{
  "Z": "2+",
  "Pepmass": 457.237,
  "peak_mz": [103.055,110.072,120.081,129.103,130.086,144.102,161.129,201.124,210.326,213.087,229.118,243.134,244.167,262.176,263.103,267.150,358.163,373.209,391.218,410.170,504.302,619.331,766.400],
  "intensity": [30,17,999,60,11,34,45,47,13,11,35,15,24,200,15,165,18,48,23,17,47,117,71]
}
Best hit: unassigned
Precursor neutral mass: 912.459 Da

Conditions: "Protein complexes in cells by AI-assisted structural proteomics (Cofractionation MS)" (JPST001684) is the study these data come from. Taxon: Bacillus subtilis subsp. subtilis str. 168. Sample details: strain: 168. Protein digestion was performed with trypsin. MS/MS acquired on Q Exactive.